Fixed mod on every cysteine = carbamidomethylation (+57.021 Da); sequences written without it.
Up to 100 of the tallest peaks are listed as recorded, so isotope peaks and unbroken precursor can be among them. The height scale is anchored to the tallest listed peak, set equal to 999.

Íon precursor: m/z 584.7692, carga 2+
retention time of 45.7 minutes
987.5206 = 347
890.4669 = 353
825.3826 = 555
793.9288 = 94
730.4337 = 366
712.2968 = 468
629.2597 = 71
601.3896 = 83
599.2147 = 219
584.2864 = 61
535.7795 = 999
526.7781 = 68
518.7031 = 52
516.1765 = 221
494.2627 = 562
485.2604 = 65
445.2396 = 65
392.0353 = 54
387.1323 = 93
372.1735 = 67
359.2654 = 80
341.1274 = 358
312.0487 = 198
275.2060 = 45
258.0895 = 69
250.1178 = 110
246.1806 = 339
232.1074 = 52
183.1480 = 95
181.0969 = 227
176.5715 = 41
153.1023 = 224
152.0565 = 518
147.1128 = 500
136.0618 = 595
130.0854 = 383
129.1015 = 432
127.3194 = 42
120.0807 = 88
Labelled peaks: 147.1128 = y1+ | 246.1806 = y2+ | 359.2654 = y3+ | 601.3896 = y5+ | 730.4337 = y6+ | 890.4669 = y7+ | 987.5206 = y8+ | 494.2627 = y8++ | 129.1015 = y1-H2O+ | 130.0854 = y1-NH3+ | 485.2604 = y8-H2O++ | 181.0969 = b2-H3PO4+ | 341.1274 = b3-H3PO4+ | 599.2147 = b5-H3PO4+ | 712.2968 = b6-H3PO4+ | 825.3826 = b7-H3PO4+ | 535.7795 = p-H3PO4++ | 258.0895 = int(PC) | 372.1735 = int(EEI) | 387.1323 = int(PCE) | 516.1765 = int(PCEE) | 629.2597 = int(PCEEI)
Putative peptide: T(+79.97)PCEEILVK
Match probability: 0.99
Chemical formula: C47H82N11O19PS
Calculated mass: 1167.5247 Da
Precursor mass error: -0.7 ppm
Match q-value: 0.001
Source protein: Filamin-A (FLNA, P21333)
Position in protein: 2599-2607
Neutral mass: 1167.524 Da
Order not fixed by the main ion series: E5-I6

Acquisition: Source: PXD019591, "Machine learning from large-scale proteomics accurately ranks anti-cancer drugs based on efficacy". The sample was sourced from Homo sapiens. Experimental condition: material: cancer cell line. The digesting enzyme was trypsin. MS used: Q Exactive Plus.